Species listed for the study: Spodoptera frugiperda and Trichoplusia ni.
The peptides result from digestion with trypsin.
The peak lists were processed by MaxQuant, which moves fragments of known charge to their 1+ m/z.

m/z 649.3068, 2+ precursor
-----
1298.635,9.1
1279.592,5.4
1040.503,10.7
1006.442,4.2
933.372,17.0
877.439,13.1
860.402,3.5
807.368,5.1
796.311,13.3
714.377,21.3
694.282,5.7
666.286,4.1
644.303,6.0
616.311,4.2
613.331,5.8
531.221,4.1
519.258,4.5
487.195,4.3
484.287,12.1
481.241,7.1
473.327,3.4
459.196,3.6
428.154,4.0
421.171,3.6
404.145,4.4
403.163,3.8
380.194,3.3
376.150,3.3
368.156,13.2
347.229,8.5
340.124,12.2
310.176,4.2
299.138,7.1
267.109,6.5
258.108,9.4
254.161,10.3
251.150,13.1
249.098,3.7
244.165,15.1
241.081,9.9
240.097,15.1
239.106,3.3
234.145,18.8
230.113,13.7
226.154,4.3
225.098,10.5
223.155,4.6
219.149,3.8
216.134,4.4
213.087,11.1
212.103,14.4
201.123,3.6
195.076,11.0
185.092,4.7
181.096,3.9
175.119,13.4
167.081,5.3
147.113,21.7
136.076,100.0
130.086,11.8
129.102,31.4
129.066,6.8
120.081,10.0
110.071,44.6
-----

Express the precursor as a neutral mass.
A neutral mass of 1296.599 Da follows from (m/z − 1.00728) × 2.

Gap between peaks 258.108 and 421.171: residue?
Here the gap is 163.063, a match for tyrosine (Y) with its residue mass of 163.063.

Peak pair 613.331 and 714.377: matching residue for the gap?
Between the peaks lies a gap of 101.046, matching threonine (T), for which the residue mass is 101.048.

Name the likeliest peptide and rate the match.
QEYYTEHLSK (high, 99%)

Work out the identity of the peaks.
* 136.076 = imm Y
* 110.071 = imm H
* 129.102 = y_1-H2O
* 147.113 = y_1
* 714.377 = y_6
* 234.145 = y_2
* 933.372 = b_7-H2O
* 240.097 = b_2-H2O
* 230.113 = a_2
* 796.311 = b_6-H2O
* 368.156 = int TEH
* 251.150 = int HL
* 877.439 = y_7
* 484.287 = y_4
* 130.086 = y_1-NH3
* 1040.503 = y_8
* 241.081 = b_2-NH3
* 258.108 = b_2
* 347.229 = y_3
* 481.241 = int TEHL
* 267.109 = int EH
* 613.331 = y_5
* 223.155 = int HL-CO
* 404.145 = b_3-NH3
* 216.134 = y_2-H2O
* 531.221 = int YTEH
* 403.163 = b_3-H2O
* 249.098 = int EH-H2O
* 201.123 = int LS
* 421.171 = b_3
* 380.194 = int EHL

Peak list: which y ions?
y1, y2, y3, y4, y5, y6, y7 and y8.

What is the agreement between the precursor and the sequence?
Error +0.3 ppm vs. calculated m/z 649.3066.